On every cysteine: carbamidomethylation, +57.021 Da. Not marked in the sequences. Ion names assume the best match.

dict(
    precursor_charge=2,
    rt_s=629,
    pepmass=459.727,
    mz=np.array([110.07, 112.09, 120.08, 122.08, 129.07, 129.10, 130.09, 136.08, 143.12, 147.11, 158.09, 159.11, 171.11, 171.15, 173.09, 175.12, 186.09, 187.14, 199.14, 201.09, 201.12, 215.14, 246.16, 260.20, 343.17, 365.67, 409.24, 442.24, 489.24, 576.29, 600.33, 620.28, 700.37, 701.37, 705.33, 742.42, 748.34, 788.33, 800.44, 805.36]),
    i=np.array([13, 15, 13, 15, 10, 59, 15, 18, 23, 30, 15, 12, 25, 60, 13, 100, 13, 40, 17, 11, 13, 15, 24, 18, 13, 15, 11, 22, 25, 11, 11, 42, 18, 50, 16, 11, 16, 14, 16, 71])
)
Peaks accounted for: [(175.12, "y1 +R"), (246.16, "y2 +A"), (489.24, "y4 +NE"), (620.28, "y5 +M"), (748.34, "y6 +Q"), (805.36, "y7 +G"), (171.11, "b2 +LG"), (158.09, "y1-NH3"), (365.67, "y6-H2O 2+"), (788.33, "y7-NH3"), (143.12, "a2"), (112.09, "R-NH3 immonium")]
Peptide: LGQMNEAR
Estimated confidence: 0.99
PTMs: none; Calculated mass: 917.4389 Da; Explained intensity: 41%; Bonds covered: 6 of 7; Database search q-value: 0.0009; Residues the ladder does not order: N5-E6

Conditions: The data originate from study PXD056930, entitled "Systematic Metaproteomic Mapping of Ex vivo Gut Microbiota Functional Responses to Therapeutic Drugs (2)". Recorded for this sample: organism: human gut metagenome; material: feces (ex vivo cultured gut microbiota). The sample was digested using trypsin. MS2 spectra: HCD, acquired on Orbitrap Exploris 480.